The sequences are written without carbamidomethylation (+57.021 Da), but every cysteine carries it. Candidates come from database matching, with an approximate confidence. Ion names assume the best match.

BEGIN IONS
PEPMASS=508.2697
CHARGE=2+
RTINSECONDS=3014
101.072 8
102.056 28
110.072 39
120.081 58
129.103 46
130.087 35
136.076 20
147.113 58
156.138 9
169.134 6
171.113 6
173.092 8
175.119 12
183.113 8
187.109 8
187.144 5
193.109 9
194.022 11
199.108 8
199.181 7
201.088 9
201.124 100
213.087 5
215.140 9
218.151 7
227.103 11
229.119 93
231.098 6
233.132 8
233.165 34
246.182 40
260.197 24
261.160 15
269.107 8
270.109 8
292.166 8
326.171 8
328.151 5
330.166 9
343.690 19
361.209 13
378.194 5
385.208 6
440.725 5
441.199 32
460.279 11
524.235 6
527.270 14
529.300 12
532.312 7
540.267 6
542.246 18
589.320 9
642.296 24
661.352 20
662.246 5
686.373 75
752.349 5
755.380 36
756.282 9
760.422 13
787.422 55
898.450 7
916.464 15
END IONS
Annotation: 147.113: y1 | 246.182: y2 | 361.209: y3 | 460.279: y4 | 589.320: y5 | 686.373: y6 | 343.690: y6^2 | 787.422: y7 | 916.464: y8 | 229.119: b2 | 330.166: b3 | 129.103: y1-18 | 130.087: y1-17 | 385.208: y7-18^2 | 898.450: y8-18 | 752.349: b7-18 | 201.124: a2 | 171.113: internal TP-28 | 199.108: internal TP | 213.087: internal Q[Deamidated]T-18 | 227.103: internal PE | 231.098: internal Q[Deamidated]T | 326.171: internal PEV | 328.151: internal Q[Deamidated]TP | 441.199: internal PEVD | 540.267: internal PEVDV | 102.056: imm(E)
Assignment: VQ[Deamidated]TPEVDVK
Confidence: high, 99%
Next best: none close
Modified residues: deamidation on Q2
Chemical formula: C44H74N10O17
Theoretical neutral mass: 1014.5233 Da
Matched intensity: 58%
Bonds covered: 8 of 8
Protein's organism: Homo sapiens
Precursor neutral mass: 1014.525 Da
Order taken from the database: none

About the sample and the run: The material is from Homo sapiens. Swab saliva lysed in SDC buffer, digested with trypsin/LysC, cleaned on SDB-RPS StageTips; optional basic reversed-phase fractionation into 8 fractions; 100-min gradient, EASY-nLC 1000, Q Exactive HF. The sample: material: saliva; clinical group: healthy; fraction: 5. Protein digestion was performed with trypsin. The data were collected using HCD fragmentation.